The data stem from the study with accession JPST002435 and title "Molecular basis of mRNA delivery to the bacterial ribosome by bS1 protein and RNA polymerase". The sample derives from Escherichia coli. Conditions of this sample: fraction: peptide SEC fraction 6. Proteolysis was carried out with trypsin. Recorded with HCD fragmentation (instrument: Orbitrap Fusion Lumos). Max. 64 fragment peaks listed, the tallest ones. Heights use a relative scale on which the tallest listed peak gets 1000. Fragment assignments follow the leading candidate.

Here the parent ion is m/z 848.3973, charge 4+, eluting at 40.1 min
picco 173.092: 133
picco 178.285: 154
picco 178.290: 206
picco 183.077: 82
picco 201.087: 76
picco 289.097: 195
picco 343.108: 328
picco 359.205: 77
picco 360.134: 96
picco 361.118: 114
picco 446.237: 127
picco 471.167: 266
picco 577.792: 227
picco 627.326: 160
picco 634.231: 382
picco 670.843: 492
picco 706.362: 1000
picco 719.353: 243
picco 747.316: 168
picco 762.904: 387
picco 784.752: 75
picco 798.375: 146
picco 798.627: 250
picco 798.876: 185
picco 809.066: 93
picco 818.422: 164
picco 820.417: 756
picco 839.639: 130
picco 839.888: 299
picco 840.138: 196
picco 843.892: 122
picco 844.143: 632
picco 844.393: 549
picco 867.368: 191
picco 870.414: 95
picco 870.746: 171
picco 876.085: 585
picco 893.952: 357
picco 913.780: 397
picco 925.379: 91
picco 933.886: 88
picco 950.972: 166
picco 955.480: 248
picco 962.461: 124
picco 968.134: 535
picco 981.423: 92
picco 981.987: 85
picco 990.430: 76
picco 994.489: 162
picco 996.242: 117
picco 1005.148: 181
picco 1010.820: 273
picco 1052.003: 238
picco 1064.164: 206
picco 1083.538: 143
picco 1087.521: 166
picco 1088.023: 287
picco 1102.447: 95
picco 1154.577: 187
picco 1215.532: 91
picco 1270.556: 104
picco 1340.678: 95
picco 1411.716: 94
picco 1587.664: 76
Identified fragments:
359.205	y_3
446.237	y_4
719.353	y_6
818.422	y_7
955.480	y_8
1083.538	y_9
1154.577	y_10
577.792	y_10++
627.326	y_11++
1340.678	y_12
670.843	y_12++
1411.716	y_13
706.362	y_13++
762.904	y_14++
820.417	y_15++
893.952	y_16++
950.972	y_17++
994.489	y_18++
1052.003	y_19++
1087.521	y_20++
876.085	y_24+++
913.780	y_25+++
968.134	y_26+++
1010.820	y_27+++
1064.164	y_28+++
798.375	y_28++++
201.087	b_2
361.118	b_3
933.886	b_16++
990.430	b_17++
183.077	b_2-H2O
343.108	b_3-H2O
471.167	b_4-H2O
634.231	b_5-H2O
747.316	b_6-H2O
1270.556	b_11-H2O
867.368	b_15-H2O++
925.379	b_16-NH3++
981.423	b_17-H2O++
173.092	a_2
843.892	parent-H2O++++
844.143	parent-NH3++++
289.097	int(C[+57.0215]Q)
360.134	int(AC[+57.0215]Q)
798.627	y_28++++ iso1
798.876	y_28++++ iso2
844.393	parent-NH3++++ iso1
1088.023	y_20++ iso1
Peptide matches:
- EAC[+57.0215]QYISDHLADSNFDIASVAQHVC[+57.0215]LSPSR - high
Modified residues: carbamidomethylation on C3 and carbamidomethylation on C25; Molecular formula: C143H220N42O50S2; Precursor error: +5.8 ppm; Bonds covered: 22 of 29; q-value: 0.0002; Protein match: Arabinose operon regulatory protein (araC, P0A9E1); Observed mass: 3389.560 Da; Order not fixed by the main ion series: E1-A2, S7-L10, C25-L26, P28-R30